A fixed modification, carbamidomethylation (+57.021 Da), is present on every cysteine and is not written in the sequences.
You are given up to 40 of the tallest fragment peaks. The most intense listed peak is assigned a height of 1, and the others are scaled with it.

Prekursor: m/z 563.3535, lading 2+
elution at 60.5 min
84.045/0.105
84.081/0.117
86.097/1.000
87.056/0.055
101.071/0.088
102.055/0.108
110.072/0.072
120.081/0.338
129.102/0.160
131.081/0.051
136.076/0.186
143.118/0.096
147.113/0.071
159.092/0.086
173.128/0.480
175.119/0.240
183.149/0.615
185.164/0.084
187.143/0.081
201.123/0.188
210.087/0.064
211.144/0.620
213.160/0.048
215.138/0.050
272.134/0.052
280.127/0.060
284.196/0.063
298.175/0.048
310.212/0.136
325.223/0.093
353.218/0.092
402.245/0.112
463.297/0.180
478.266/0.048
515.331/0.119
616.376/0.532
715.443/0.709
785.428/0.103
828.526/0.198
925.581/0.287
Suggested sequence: SLPLVTLINR - near certain
PTMs: none
Calculated monoisotopic mass: 1124.6917 Da
Share of listed intensity explained: 74%
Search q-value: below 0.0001
Protein match: Ornithine cyclodeaminase (PTTT1_LOCUS55049, A0A8J9TG47)
Position in protein: 165-174
Species: Phaeodactylum tricornutum
Ions assigned: 86.097 -> L/I immonium, 715.443 -> y6, 211.144 -> LP internal, 183.149 -> LP-CO internal, 616.376 -> y5, 173.128 -> a2, 925.581 -> y8, 175.119 -> y1, 828.526 -> y7, 201.123 -> b2, 463.297 -> y8++, 310.212 -> PLV internal, 515.331 -> y4, 402.245 -> y3, 185.164 -> LV-CO internal, 187.143 -> TL-CO internal, 87.056 -> N immonium, 272.134 -> y2-NH3, 215.138 -> TL internal, 298.175 -> b3, 213.160 -> LV internal

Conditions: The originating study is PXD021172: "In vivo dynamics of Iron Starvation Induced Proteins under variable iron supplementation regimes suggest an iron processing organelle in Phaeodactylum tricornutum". The sample was prepared from Phaeodactylum tricornutum. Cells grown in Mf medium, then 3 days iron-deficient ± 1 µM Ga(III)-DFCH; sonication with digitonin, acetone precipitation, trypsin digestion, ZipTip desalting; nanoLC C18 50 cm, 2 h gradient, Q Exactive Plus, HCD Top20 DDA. Sample conditions: material: cells. Protein digestion was performed with trypsin. Instrument: Q Exactive Plus.